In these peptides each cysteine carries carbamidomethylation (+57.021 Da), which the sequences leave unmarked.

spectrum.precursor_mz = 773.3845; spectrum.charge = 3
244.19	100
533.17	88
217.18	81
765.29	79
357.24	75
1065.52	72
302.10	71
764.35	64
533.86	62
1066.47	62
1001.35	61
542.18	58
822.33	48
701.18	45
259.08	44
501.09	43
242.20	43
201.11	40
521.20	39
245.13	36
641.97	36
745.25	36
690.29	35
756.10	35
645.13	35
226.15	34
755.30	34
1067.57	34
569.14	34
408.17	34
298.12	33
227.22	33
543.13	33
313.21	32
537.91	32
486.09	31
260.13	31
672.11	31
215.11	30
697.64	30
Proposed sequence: QLGLFMFSEEAPGM[Oxidation]PFYLPK (confidence 90%)
Modifications: oxidation on M14 | Elemental formula: C110H160N22O29S2 | Backbone bonds with an ion: 7 of 19 | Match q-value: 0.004 | Protein match: Threonine--tRNA ligase 2 (thrZ, P18256) | Residues: 252-271 | Species: Bacillus subtilis | Precursor neutral mass: 2317.132 Da
Matched peaks:
244.19,y2
357.24,y3
764.35,y6
1065.52,y9
569.14,y10 2+
242.20,b2
690.29,b6
226.15,y2-H2O

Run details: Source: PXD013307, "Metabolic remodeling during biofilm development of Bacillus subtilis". Organism(s): Bacillus subtilis subsp. subtilis NCIB 3610 = ATCC 6051 = DSM 10. The sample: strain: NCIB 3610; material: pellicle biofilm cells; time: 28 h. The protease used was trypsin. Fragmentation type: HCD. MS2 resolution: low (0.5 m/z tolerance).